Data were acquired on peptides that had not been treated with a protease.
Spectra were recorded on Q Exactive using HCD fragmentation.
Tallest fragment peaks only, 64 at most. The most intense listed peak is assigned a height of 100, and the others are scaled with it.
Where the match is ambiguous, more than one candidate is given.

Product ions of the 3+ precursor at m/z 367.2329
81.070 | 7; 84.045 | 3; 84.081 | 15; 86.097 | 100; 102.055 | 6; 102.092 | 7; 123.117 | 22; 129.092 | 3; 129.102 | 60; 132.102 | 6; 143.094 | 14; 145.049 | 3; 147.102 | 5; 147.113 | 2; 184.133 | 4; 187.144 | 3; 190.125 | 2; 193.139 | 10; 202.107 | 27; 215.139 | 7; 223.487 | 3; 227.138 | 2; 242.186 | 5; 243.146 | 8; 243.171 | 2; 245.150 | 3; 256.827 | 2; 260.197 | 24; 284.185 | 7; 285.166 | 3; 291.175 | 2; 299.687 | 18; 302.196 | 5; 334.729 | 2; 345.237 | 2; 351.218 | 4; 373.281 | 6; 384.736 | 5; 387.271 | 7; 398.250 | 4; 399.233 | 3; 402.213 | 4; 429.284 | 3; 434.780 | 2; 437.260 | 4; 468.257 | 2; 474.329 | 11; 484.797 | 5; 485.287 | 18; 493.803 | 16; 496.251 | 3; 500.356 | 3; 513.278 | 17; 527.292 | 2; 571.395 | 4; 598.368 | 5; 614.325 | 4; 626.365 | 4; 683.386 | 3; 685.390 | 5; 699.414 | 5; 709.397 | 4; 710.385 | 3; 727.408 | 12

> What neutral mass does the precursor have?
1098.677 Da [(m/z − 1.00728) × 3].

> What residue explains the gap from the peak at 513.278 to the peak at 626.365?
The difference is 113.087, which corresponds to leucine or isoleucine (L/I), residue mass 113.084.

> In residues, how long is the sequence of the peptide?
Residue count: 9.

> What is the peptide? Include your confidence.
LERNITIKL, 0.99

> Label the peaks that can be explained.
84.045: immonium E-H2O, 84.081: immonium K-NH3, 86.097: immonium L/I, 102.055: immonium E, 132.102: y1+, 187.144: y3++, 215.139: a2+, 242.186: y2-H2O+, 243.171: y2-NH3+, 260.197: y2+, 373.281: y3+, 399.233: b3+, 429.284: y7++, 474.329: y4+, 484.797: b8++, 485.287: y8-NH3++, 493.803: y8++, 496.251: b4-NH3+, 513.278: b4+, 598.368: a5+, 626.365: b5+, 699.414: a6+, 709.397: b6-H2O+, 710.385: b6-NH3+, 727.408: b6+

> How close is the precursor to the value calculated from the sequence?
The calculated m/z is 367.2326, so the error is +0.7 ppm.